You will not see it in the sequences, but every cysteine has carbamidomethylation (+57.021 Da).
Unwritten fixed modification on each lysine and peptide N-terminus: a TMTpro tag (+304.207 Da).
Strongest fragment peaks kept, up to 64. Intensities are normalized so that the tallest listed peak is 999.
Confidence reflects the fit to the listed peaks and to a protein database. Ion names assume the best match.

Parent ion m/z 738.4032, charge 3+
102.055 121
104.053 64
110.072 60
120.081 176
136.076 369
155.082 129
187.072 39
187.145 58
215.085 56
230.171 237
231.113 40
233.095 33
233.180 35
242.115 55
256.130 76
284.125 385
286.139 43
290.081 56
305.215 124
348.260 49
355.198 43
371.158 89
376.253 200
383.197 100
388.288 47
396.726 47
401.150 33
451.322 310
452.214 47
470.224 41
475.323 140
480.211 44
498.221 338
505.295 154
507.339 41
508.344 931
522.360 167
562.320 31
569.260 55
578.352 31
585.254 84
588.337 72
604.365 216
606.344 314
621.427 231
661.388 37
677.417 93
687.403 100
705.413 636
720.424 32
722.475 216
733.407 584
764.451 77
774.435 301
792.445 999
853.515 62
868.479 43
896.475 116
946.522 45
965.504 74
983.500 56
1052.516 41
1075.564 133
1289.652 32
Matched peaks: y1 +K 451.322, y2 +G 508.344, y3 +L 621.427, y4 +T 722.475, y5 +M 853.515, b1 +A 376.253, b2 +E 505.295, b3 +T 606.344, b4 +V 705.413, b5 +S 792.445, b7 +PG 946.522, b8 +E 1075.564, b10 +VD 1289.652, b3-H2O 588.337, b4-H2O 687.403, b5-H2O 774.435, a1 348.260, a3 578.352, a4 677.417, a5 764.451, internal PG 155.082, internal GE 187.072, internal MT-H2O 215.085, internal MT 233.095, internal SPG 242.115, internal PGE 284.125, internal GEV 286.139, internal SPGE 371.158, internal PGEV 383.197, internal PGEVD 498.221, internal PGEVDA 569.260, immonium E 102.055, immonium M 104.053, tag ion 305.215
Match: AETVSPGEVDAMTLGK (fairly confident)
Modified residues: only the fixed ones; Elemental formula: C83[13C]14H163N19[15N]4O32S; Theoretical neutral mass: 2212.1906 Da; Cleavages seen: 13 of 15; Organism: Mus musculus

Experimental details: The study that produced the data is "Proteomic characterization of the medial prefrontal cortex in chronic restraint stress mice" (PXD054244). Origin (species): Mus musculus. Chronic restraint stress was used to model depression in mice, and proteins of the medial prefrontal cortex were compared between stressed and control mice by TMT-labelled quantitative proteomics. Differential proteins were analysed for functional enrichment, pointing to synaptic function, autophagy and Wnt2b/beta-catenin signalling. Sample details: material: medial prefrontal cortex. Proteins were cut into peptides with trypsin. Data were collected on Orbitrap Fusion Lumos.